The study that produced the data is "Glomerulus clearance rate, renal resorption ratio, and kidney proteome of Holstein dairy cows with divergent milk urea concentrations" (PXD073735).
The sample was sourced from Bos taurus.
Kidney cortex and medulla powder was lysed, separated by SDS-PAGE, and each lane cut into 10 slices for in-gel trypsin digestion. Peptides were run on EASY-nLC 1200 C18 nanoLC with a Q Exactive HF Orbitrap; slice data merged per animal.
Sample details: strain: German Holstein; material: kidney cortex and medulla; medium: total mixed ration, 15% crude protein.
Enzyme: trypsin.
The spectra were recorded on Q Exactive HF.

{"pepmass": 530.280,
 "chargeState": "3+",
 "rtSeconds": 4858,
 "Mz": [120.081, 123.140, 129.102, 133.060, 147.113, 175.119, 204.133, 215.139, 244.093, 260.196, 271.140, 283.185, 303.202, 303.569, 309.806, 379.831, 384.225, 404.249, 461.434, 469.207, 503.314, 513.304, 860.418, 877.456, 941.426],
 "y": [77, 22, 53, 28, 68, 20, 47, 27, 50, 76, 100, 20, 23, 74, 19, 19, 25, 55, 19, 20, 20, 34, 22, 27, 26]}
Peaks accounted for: 147.113 y1 +K, 204.133 y2 +G, 303.202 y3 +V, 404.249 y4 +T, 503.314 y5 +V, 877.456 y8 +ENM, 244.093 b2 +DQ, 129.102 y1-H2O, 860.418 y8-NH3
Peptide call: DQIELIENMVTVGK
Confidence in the match: near certain
Calculated mass: 1587.8178 Da
Matched intensity: 38%
Bonds covered: 7 of 13
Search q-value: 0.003
Organism: Bos taurus